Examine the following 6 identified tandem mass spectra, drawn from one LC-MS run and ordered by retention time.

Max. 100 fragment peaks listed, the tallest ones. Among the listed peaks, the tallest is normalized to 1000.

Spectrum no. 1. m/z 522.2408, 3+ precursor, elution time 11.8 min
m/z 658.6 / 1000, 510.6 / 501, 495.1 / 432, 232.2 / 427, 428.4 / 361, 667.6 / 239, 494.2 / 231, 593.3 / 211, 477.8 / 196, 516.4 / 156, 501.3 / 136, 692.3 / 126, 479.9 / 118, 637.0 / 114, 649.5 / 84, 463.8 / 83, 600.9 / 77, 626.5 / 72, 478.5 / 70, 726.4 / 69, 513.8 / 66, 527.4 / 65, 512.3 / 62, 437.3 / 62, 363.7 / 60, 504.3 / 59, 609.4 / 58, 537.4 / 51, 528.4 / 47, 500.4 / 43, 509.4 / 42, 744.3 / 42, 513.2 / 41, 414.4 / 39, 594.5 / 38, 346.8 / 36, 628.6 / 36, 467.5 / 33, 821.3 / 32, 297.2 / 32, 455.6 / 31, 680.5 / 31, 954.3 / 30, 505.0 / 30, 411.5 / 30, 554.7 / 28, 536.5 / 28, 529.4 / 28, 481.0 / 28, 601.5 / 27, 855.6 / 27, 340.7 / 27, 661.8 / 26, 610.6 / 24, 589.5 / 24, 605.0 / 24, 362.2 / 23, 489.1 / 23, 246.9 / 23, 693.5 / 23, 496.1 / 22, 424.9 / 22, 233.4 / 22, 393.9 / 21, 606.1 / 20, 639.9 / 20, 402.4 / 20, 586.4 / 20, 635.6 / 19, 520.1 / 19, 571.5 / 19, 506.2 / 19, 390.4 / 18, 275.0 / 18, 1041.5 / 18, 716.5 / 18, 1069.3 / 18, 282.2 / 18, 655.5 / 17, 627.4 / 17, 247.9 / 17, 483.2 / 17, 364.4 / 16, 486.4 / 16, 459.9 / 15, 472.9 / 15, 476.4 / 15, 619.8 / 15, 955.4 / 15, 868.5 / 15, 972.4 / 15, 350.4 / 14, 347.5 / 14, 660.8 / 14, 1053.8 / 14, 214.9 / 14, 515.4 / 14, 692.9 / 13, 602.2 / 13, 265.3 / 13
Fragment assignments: y2 = 232.2, y6^2 = 346.8, b7-H2O^2 = 428.4, b7^2 = 437.3, b8-H2O^2 = 477.8, y8^2 = 479.9, y4 = 494.2, prec-H2O^3 = 516.4, b9^2 = 536.5, y9^2 = 537.4, y5 = 593.3, y5+i = 594.5, y11^2 = 637.0, b11-H2O^2 = 658.6, b11^2 = 667.6, y6 = 692.3, b6 = 744.3
Ranked matches:
- EYAKDHEVVM[Oxidation]DGR (0.99)
Chemical formula: C65H101N19O24S; Theoretical neutral mass: 1563.6988 Da; Explained intensity: 50%; Bond coverage: 8 of 12; Neutral mass: 1563.701 Da

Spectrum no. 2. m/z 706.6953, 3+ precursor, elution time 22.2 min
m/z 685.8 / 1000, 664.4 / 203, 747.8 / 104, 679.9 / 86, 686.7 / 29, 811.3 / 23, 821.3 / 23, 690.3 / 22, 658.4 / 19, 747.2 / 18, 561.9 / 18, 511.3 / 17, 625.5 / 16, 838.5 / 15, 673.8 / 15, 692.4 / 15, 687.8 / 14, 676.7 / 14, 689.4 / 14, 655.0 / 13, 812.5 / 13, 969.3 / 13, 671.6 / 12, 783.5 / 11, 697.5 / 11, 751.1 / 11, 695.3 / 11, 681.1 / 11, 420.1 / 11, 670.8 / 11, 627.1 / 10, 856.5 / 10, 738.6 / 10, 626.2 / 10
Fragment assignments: b6-H2O = 664.4, b13^2 = 690.3, b14^2 = 747.8, y7 = 811.3, y7+i = 812.5
Ranked matches:
- [Gln->pyro-Glu]-QITNNKRPITSAADM[Oxidation]AM[Oxidation]LK (0.90)
Chemical formula: C88H152N26O30S2; Theoretical neutral mass: 2117.0609 Da; Explained intensity: 20%; Bond coverage: 3 of 18; Neutral mass: 2117.064 Da

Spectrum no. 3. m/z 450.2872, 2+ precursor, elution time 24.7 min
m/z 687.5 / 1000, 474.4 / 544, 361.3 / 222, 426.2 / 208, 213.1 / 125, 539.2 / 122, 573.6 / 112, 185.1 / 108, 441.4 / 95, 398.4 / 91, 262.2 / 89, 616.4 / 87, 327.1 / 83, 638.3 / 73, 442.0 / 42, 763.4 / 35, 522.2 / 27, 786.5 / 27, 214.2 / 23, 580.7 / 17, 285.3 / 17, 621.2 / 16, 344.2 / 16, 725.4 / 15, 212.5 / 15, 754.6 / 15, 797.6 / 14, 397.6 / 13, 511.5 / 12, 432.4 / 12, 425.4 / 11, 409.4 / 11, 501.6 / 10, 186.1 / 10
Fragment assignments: a2 = 185.1, b2 = 213.1, y2 = 262.2, b3 = 327.1, y3 = 361.3, b4 = 426.2, prec-H2O^2 = 441.4, y4 = 474.4, b5-NH3 = 522.2, b5 = 539.2, y5 = 573.6, b6 = 638.3, y6 = 687.5, y7 = 786.5
Ranked matches:
- LVNVIVSR (0.99)
Chemical formula: C40H74N12O11; Theoretical neutral mass: 898.5600 Da; Explained intensity: 85%; Bond coverage: 6 of 7; Neutral mass: 898.560 Da

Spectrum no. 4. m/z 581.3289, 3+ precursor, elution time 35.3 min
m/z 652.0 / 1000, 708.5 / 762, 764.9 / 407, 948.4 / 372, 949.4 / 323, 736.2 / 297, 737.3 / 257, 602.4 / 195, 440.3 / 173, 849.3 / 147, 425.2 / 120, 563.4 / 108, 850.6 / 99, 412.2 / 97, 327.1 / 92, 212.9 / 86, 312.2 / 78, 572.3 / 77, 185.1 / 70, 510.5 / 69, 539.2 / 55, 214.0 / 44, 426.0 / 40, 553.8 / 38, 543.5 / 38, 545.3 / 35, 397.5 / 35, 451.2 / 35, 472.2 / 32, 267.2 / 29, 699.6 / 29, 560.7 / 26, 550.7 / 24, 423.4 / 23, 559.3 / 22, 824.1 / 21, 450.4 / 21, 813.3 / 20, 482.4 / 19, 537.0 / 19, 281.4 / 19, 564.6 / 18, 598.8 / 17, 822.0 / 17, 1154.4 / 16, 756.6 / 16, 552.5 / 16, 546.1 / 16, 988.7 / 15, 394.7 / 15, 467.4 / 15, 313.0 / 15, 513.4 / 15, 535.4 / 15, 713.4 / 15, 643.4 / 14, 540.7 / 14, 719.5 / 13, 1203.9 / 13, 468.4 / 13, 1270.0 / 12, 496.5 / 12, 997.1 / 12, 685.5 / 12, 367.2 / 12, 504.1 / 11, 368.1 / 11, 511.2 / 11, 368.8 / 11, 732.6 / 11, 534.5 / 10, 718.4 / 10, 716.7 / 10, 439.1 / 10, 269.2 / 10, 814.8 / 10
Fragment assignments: b4 = 327.1, a5 = 412.2, b5 = 440.3, y14^3 = 510.5, b6 = 539.2, y15^3 = 543.5, y10^2 = 545.3, y11^2 = 602.4, y12^2 = 652.0, y13^2 = 708.5, y14^2 = 764.9
Ranked matches:
- GGVLIVNSDLAALKEDK (0.90)
Chemical formula: C76H132N20O26; Theoretical neutral mass: 1740.9622 Da; Explained intensity: 49%; Bond coverage: 6 of 16; Neutral mass: 1740.965 Da

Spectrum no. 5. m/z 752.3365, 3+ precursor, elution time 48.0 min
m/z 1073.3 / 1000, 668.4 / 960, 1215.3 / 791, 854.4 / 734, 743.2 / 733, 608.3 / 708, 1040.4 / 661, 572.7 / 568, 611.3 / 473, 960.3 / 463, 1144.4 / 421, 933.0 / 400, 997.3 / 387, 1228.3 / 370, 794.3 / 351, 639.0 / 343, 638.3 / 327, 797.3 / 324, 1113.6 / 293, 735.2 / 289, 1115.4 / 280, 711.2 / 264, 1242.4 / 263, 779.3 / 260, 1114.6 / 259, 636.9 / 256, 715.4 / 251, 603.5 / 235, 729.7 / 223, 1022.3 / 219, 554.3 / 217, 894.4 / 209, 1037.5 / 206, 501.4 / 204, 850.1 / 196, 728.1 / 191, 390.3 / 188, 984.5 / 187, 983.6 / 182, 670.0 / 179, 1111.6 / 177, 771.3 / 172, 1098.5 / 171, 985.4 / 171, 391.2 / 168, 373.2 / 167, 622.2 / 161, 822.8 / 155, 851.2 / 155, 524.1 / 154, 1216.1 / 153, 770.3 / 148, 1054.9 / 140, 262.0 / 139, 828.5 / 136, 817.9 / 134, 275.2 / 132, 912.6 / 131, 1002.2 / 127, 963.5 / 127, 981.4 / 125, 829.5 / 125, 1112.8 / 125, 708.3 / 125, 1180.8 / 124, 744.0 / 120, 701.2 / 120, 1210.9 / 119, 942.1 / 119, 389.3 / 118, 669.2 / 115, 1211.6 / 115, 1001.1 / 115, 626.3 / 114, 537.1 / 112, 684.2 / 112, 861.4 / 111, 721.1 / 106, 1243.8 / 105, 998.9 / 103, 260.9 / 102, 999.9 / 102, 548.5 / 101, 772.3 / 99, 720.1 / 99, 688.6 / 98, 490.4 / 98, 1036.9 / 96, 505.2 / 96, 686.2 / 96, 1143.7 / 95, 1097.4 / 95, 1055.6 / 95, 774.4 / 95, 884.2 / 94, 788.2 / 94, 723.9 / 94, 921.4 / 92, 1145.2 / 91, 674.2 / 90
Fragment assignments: y2 = 262.0, y4 = 554.3, b11^2 = 572.7, b12^2 = 608.3, y5 = 611.3, b13^2 = 636.9, y6 = 668.4, y6+i = 669.2, b14^2 = 701.2, b15^2 = 729.7, y7-H2O = 779.3, b16^2 = 794.3, y7 = 797.3, b17^2 = 822.8, y8 = 854.4, b8 = 861.4, y18^2 or b19^2 = 933.0, b9 = 960.3, b20^2 = 997.3, y10 = 1040.4, b10 = 1073.3, b11 = 1144.4, b12 = 1215.3
Ranked matches:
- AGM[Oxidation]DVLEEVLAAGEGEGGYEDK (0.99)
Chemical formula: C94H147N23O39S; Theoretical neutral mass: 2253.9947 Da; Explained intensity: 44%; Bond coverage: 12 of 21; Neutral mass: 2253.988 Da

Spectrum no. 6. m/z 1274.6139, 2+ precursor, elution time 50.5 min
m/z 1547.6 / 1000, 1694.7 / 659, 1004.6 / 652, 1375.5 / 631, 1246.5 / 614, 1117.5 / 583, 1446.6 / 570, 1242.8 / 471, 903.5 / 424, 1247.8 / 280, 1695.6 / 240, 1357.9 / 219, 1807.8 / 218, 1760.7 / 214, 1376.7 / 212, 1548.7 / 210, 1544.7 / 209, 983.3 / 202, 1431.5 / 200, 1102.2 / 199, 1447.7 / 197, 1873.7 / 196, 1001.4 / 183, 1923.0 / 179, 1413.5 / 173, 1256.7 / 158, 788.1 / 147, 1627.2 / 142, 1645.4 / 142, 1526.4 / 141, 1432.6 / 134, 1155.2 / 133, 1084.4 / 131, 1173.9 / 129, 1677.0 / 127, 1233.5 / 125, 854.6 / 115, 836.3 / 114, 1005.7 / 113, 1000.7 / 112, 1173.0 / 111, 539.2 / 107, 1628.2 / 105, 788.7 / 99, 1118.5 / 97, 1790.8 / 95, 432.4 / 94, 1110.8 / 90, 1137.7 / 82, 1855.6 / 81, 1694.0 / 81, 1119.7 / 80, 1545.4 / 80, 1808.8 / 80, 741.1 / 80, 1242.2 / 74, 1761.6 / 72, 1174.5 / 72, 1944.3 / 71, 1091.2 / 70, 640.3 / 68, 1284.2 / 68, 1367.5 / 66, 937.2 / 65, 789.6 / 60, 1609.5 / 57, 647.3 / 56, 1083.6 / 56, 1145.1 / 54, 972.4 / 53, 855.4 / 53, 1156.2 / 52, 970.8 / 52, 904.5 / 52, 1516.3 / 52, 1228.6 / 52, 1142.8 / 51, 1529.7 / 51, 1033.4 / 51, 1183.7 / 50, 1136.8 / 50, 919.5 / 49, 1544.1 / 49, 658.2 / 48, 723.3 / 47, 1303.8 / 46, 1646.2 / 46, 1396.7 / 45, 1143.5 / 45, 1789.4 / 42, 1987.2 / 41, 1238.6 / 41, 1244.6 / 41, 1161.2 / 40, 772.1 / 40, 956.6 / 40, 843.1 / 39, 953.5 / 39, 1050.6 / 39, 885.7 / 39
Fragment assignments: y4 = 432.4, b4 = 539.2, y6-NH3 = 658.2, b6-H2O = 723.3, b6 = 741.1, b7-H2O = 836.3, y8 = 903.5, b8-H2O = 983.3, b8 = 1001.4, y9 = 1004.6, y9+i = 1005.7, b9-H2O = 1084.4, b9 = 1102.2, y10 = 1117.5, y10+i = 1118.5, y11-H2O = 1228.6, y11 = 1246.5, y12 = 1375.5, y12+i = 1376.7, b12-H2O = 1413.5, b12 = 1431.5, b12+i = 1432.6, y13 = 1446.6, y13+i = 1447.7, y14-H2O = 1529.7, b13 = 1544.7, y14 = 1547.6, y14+i = 1548.7, b14 = 1645.4, y15 = 1694.7, y15+i = 1695.6, b15 = 1760.7, b15+i = 1761.6, y16-NH3 = 1790.8, y16 = 1807.8, y16+i = 1808.8, b16-H2O = 1855.6, b16 = 1873.7, y17 = 1923.0
Ranked matches:
- YM[Oxidation]LDSDLFTAEELTDLQDSVVK (0.99)
Chemical formula: C111H174N24O42S; Theoretical neutral mass: 2547.1938 Da; Explained intensity: 65%; Bond coverage: 14 of 21; Neutral mass: 2547.213 Da

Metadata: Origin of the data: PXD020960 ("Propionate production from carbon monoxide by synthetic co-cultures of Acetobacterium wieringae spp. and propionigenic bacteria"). The study covers Acetobacterium wieringae and Anaerotignum neopropionicum DSM 3847. Sample details: strain: Acetobacterium wieringae strain JM + Anaerotignum neopropionicum DSM 3847; material: cell pellet; treatment: carbon monoxide with 20 mM acetate; medium: basal medium with 1 mM formate, 0.1 g/L yeast extract, 20 mM acetate, CO/N2/CO2 (50:30:20) headspace; time: day 15; extract: SDS lysate, in-gel trypsin digest; fraction: gel slice 3. Protease: trypsin. MS2 spectra: CID, acquired on LTQ Orbitrap. Low-resolution MS/MS; allow 0.5 m/z on fragment masses.